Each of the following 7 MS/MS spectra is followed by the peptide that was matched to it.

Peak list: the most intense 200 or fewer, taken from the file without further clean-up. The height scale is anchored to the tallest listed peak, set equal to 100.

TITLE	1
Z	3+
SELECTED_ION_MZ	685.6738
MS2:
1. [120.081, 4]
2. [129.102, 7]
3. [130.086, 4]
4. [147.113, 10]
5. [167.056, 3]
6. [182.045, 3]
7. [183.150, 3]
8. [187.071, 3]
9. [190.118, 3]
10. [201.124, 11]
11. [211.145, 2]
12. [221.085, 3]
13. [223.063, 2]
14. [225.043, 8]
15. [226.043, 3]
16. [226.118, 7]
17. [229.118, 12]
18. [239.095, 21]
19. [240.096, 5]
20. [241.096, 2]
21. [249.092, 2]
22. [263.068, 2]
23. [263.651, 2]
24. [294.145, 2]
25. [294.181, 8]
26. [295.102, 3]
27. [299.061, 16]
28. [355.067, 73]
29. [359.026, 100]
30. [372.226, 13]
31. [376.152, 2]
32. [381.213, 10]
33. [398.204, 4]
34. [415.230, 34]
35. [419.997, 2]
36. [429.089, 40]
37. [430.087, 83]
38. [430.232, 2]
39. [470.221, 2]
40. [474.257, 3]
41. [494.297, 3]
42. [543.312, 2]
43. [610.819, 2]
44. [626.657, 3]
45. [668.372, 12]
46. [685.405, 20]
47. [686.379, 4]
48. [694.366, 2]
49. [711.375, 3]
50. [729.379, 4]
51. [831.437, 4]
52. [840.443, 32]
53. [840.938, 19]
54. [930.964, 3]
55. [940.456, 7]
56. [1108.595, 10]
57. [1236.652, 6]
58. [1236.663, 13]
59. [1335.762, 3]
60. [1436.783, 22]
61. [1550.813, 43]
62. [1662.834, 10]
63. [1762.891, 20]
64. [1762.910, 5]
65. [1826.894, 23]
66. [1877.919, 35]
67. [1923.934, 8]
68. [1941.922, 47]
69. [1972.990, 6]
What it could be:
- IDM[+15.9949]ENTVQSLREELSFK (prob. 99%)
Identified fragments: y_1 147.113, y_2 294.181, y_3 381.213, y_4 494.297, y_9 1108.595, y_10 1236.663, y_11++ 668.372, y_12 1436.783, y_13 1550.813, y_14++ 840.443, y_15 1826.894, y_16 1941.922, b_2 229.118, b_3 376.152, y_1-H2O 129.102, y_1-NH3 130.086, y_14-NH3 1662.834, y_14-H2O++ 831.437, y_15-CH4SO 1762.891, y_16-CH4SO 1877.919, y_16-H2O 1923.934, a_2 201.124, immonium F 120.081, y_14++ isotope 840.938

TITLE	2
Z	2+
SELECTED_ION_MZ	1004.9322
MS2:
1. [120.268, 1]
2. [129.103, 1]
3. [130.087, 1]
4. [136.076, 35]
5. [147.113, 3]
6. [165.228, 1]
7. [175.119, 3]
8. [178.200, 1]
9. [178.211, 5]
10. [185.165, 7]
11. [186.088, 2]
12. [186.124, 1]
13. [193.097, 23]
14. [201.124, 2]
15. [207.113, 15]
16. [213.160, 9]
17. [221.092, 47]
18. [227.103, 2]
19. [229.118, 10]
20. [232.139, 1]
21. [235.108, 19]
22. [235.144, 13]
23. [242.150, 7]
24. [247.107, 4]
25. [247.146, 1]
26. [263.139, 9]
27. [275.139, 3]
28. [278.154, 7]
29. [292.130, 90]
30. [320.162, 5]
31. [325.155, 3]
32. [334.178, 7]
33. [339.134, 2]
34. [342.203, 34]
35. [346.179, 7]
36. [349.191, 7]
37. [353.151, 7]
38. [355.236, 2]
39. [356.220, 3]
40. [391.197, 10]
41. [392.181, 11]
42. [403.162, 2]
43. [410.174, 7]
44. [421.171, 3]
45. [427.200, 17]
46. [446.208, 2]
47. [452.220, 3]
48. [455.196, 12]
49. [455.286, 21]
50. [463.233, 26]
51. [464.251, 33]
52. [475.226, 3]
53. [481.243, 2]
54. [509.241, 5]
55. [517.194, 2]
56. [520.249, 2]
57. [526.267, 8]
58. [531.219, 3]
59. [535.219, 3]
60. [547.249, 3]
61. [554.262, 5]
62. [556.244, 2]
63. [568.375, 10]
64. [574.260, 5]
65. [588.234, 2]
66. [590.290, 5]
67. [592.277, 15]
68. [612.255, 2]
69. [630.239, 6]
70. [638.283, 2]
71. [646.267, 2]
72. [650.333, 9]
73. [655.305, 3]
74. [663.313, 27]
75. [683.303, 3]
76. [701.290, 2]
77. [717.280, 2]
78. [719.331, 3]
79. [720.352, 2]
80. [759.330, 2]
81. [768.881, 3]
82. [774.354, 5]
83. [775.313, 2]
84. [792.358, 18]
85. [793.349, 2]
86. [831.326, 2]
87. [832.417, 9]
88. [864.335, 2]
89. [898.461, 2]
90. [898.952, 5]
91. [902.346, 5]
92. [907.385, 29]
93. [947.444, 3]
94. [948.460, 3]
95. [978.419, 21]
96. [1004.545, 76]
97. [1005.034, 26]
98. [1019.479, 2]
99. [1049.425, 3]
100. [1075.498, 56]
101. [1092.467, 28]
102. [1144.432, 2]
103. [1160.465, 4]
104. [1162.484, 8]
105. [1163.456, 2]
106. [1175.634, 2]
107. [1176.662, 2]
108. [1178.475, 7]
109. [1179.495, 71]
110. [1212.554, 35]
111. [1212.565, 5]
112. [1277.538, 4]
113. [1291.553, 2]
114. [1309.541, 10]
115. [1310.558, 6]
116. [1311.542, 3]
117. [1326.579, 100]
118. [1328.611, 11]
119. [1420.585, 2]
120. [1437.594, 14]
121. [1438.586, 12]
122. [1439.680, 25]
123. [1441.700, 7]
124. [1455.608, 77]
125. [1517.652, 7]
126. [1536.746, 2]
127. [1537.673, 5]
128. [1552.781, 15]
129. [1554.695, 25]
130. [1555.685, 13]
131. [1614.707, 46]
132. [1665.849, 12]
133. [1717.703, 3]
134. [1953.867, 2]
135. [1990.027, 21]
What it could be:
- GYAYVEFSNADEAENAMK (prob. 99%)
Identified fragments: y_1 147.113, y_2 278.154, y_3 349.191, y_4 463.233, y_5 592.277, y_6 663.313, y_7 792.358, y_8 907.385, y_9 978.419, y_10 1092.467, y_11 1179.495, y_13 1455.608, b_2 221.092, b_3 292.130, b_4 455.196, b_5 554.262, b_6 683.303, y_1-H2O 129.103, y_1-NH3 130.087, y_4-NH3 446.208, y_5-H2O 574.260, y_7-H2O 774.354, y_12-NH3 1309.541, y_13-H2O 1437.594, a_2 193.097, a_4 427.200, a_5 526.267, a_6 655.305, internal NA 186.088, internal VE-CO 201.124, internal YA-CO 207.113, internal VE 229.118, internal YA 235.108, internal YV-CO 235.144, internal YV 263.139, internal AYV 334.178, internal YVE 392.181, immonium Y 136.076, y_13-H2O isotope 1438.586

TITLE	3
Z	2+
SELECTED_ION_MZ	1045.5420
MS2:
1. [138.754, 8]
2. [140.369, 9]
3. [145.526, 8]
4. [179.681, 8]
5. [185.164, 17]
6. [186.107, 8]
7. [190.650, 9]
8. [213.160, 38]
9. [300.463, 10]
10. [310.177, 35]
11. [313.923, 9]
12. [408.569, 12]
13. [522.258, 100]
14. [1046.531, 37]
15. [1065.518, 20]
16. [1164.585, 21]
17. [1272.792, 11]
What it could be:
- LVLDSQGNVVSSAANLPDYK (prob. 90%)
Identified fragments: y_2 310.177, y_4 522.258, y_10 1065.518, y_11 1164.585, b_2 213.160, a_2 185.164

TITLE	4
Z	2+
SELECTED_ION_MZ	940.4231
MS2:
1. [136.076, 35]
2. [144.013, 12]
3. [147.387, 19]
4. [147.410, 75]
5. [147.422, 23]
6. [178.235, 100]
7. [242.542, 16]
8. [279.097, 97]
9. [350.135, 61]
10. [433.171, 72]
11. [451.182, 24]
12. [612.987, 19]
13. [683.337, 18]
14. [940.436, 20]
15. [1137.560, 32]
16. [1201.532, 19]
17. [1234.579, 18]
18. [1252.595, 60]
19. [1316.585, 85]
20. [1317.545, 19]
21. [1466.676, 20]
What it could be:
- YDATIDAAEEHEM[+15.9949]LQK (prob. 90%)
Identified fragments: y_10 1201.532, y_11 1316.585, b_2 279.097, b_3 350.135, b_4 451.182, y_10-CH4SO 1137.560, b_4-H2O 433.171, immonium Y 136.076

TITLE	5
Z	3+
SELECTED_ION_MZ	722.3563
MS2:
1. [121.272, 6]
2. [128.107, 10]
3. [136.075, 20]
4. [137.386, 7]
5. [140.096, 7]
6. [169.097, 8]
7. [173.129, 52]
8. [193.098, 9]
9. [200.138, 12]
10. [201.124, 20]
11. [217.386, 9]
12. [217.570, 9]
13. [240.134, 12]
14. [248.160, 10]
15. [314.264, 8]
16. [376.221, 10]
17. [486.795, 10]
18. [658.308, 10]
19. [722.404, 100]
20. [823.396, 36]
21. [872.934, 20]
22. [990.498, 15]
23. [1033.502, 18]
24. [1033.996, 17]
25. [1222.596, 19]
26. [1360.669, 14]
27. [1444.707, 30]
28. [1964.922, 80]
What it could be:
- VTGYVSQAHMTDTGIVEQTK (prob. 90%)
Identified fragments: y_2 248.160, y_3 376.221, y_9 990.498, y_11 1222.596, y_15++ 823.396, y_16++ 872.934, y_18 1964.922, y_19++ 1033.502, b_2 201.124, b_3-H2O 240.134, a_2 173.129, immonium Y 136.075, y_19++ isotope 1033.996

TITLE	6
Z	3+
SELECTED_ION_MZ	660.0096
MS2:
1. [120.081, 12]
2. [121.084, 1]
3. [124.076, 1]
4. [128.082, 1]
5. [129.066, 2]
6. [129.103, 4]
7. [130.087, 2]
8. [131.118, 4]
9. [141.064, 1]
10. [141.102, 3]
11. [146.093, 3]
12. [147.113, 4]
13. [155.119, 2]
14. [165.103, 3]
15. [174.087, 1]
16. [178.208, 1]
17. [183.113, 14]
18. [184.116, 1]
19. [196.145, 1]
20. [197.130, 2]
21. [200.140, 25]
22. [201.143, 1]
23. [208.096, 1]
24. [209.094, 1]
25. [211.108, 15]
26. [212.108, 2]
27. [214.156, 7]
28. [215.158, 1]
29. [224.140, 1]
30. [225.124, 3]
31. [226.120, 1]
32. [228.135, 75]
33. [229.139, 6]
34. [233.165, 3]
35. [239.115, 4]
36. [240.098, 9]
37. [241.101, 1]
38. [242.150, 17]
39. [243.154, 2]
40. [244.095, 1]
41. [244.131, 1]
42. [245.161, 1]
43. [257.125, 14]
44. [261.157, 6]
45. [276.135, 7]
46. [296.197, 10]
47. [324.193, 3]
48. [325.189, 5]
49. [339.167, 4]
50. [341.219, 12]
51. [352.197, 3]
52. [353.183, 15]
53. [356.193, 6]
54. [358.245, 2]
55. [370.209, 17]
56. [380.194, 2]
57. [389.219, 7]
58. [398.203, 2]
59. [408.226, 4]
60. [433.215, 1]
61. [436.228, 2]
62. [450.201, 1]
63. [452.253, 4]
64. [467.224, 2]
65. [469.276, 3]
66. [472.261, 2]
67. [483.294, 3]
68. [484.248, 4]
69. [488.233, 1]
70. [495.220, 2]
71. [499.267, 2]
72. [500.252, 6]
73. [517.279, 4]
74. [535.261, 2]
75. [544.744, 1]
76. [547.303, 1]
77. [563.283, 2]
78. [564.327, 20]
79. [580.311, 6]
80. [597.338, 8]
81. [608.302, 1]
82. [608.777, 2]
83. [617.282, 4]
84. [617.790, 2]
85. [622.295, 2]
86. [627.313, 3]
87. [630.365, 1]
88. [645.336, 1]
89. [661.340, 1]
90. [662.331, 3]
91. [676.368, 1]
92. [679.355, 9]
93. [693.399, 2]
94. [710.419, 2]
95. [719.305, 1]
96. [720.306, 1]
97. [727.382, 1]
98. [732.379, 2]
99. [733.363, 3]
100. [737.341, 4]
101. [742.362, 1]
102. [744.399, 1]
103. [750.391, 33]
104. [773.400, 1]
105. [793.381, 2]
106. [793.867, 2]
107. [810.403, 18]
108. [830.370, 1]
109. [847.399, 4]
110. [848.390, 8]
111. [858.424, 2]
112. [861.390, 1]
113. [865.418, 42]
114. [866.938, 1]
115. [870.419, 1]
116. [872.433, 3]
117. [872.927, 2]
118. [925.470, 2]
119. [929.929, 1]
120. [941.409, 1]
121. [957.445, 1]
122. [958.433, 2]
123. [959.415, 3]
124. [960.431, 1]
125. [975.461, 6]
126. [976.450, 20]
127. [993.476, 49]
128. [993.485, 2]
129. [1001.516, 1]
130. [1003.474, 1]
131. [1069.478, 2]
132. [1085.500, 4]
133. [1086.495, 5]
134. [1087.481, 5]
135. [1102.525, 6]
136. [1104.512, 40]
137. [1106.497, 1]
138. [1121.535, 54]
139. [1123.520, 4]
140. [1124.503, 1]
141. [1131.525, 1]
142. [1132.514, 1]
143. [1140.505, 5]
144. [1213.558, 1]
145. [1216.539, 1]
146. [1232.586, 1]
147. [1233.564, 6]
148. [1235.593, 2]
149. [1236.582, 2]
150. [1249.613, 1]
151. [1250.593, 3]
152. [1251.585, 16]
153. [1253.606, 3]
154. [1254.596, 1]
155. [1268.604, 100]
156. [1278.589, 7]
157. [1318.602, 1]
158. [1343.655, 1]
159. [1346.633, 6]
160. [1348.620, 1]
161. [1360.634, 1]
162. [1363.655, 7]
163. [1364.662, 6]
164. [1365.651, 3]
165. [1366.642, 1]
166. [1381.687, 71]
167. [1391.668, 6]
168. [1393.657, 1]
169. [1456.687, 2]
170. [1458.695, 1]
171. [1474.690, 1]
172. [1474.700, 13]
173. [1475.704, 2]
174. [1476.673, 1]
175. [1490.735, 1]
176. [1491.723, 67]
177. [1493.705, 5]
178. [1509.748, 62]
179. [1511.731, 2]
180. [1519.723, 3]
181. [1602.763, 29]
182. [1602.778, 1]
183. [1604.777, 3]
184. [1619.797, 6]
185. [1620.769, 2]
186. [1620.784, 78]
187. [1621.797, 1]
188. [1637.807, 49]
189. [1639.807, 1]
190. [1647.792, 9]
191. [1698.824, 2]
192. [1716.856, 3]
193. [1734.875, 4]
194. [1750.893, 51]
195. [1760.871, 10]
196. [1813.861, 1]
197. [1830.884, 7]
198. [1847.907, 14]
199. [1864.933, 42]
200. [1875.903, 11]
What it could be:
- INIQQLFQQDADRFNK (prob. 99%)
Identified fragments: y_1 147.113, y_2 261.157, y_3 408.226, y_4 564.327, y_5 679.355, y_6 750.391, y_7 865.418, y_7++ 433.215, y_8 993.476, y_9 1121.535, y_10 1268.604, y_11 1381.687, y_12 1509.748, y_13 1637.807, y_14 1750.893, y_15 1864.933, b_2 228.135, b_3 341.219, b_4 469.276, b_5 597.338, b_6 710.419, y_1-H2O 129.103, y_1-NH3 130.087, y_2-NH3 244.131, y_4-NH3 547.303, y_5-NH3 662.331, y_6-H2O 732.379, y_6-NH3 733.363, y_7-H2O 847.399, y_7-NH3 848.390, y_8-H2O 975.461, y_8-NH3 976.450, y_8-H2O++ 488.233, y_9-NH3 1104.512, y_10-H2O 1250.593, y_10-NH3 1251.585, y_13-H2O 1619.797, y_13-NH3 1620.784, y_13-H2O++ 810.403, y_14-H2O++ 866.938, y_15-NH3 1847.907, b_2-NH3 211.108, b_3-NH3 324.193, b_4-NH3 452.253, b_5-NH3 580.311, b_6-NH3 693.399, a_2 200.140, internal IQ-CO 214.156, internal IQ 242.150, internal QD 244.095, internal QQ 257.125, internal FQ 276.135, internal NIQ 356.193, internal IQQ 370.209, internal QLF 389.219, internal IQQL 483.294, internal QQLF 517.279, immonium F 120.081, immonium F isotope 121.084, a_2 isotope 201.143, internal IQ-CO isotope 215.158, b_2 isotope 229.139, internal IQ isotope 243.154, y_13-NH3 isotope 1621.797

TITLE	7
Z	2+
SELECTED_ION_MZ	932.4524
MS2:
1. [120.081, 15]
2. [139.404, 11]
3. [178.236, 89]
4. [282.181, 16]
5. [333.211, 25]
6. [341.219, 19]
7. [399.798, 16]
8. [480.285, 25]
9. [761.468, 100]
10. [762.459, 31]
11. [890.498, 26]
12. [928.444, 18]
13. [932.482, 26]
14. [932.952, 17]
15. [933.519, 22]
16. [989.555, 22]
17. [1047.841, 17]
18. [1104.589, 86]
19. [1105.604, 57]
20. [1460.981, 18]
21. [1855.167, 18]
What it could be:
- QSSDENVDVEPALFSVK (prob. 90%)
Identified fragments: y_3 333.211, y_4 480.285, y_7 761.468, y_8 890.498, y_9 989.555, y_10 1104.589, internal PAL 282.181, immonium F 120.081

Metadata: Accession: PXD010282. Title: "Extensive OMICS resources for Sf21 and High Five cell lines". The study's record names Spodoptera frugiperda and Trichoplusia ni. Proteolytic enzyme: trypsin. The peak lists were processed by MaxQuant, which moves fragments of known charge to their 1+ m/z.